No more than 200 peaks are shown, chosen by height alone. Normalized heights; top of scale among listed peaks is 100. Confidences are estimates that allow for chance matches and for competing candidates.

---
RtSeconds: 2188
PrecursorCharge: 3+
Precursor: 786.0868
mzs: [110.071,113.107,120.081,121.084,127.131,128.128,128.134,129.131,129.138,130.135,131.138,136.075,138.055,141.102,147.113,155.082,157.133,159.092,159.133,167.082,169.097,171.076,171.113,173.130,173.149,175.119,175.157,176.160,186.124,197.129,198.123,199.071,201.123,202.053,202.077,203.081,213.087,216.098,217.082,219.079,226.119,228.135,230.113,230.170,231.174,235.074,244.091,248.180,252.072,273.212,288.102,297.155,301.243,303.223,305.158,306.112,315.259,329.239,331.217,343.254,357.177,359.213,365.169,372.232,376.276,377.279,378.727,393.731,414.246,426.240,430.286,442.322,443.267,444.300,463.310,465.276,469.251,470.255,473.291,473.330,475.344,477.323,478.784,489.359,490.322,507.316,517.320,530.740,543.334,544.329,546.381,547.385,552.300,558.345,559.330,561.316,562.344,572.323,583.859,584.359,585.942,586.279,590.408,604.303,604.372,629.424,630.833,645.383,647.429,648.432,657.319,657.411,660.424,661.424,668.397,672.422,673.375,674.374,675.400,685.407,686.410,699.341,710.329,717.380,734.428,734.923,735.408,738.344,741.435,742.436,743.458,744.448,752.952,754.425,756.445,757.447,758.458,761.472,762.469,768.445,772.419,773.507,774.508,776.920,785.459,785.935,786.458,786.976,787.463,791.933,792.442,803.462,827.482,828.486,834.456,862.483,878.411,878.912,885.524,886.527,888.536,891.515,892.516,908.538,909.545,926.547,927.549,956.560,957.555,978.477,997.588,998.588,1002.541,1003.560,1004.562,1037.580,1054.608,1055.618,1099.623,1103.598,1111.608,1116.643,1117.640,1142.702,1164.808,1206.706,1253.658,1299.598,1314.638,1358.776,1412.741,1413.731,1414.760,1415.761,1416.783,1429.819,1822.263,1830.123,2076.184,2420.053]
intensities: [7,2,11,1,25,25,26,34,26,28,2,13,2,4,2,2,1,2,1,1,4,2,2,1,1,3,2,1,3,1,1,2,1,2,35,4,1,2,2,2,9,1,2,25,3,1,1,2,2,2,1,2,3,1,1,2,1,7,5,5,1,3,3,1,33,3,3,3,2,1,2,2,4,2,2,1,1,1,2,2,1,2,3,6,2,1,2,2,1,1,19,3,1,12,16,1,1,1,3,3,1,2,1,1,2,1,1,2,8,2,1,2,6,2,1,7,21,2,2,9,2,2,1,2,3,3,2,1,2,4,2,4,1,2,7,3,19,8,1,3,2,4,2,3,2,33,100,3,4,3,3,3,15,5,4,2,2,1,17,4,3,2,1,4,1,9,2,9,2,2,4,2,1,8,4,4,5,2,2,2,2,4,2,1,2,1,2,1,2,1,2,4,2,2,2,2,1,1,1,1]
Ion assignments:
376.276	y1
489.359	y2
546.381	y3
647.429	y4
761.472	y5
908.538	y6
1037.580	y7
1253.658	y9
329.239	b1
430.286	b2
559.330	b3
673.375	b4
885.524	b6
956.560	b7
1103.598	b8
629.424	y4-H2O
743.458	y5-H2O
744.448	y5-NH3
372.232	y5-H2O++
891.515	y6-NH3
768.445	b5-H2O
301.243	a1
288.102	internal AM[Oxidation]S-H2O
306.112	internal AM[Oxidation]S
357.177	internal ENL
120.081	imm(F)
230.170	whole tag
127.131	tag reporter
128.128	tag reporter
128.134	tag reporter
129.131	tag reporter
129.138	tag reporter
130.135	tag reporter
131.138	tag reporter
121.084	imm(F) isotope
231.174	whole tag isotope
377.279	y1 isotope
547.385	y3 isotope
648.432	y4 isotope
674.374	b4 isotope
762.469	y5 isotope
886.527	b6 isotope
892.516	y6-NH3 isotope
909.545	y6 isotope
957.555	b7 isotope
Candidates, best first:
1. [TMT6plex]-VTENLVAM[Oxidation]SEEFNTGIK[TMT6plex] (prob. 0.99)
Calculated monoisotopic mass: 2355.2398 Da | Intensity explained: 41% | Bonds covered: 14 of 16 | Source protein: DUF47 domain-containing protein (EG352_20815, A0A1Z3VXT4) | Location: 24-40 | Precursor neutral mass: 2355.239 Da | Order not shown by the fragments: L5-V6, S9-E10

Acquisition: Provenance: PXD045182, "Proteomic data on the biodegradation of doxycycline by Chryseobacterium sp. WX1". The sample was taken from Chryseobacterium sp. P567. The proteins had been digested by trypsin. How were the spectra acquired? On Orbitrap Exploris 480, using HCD.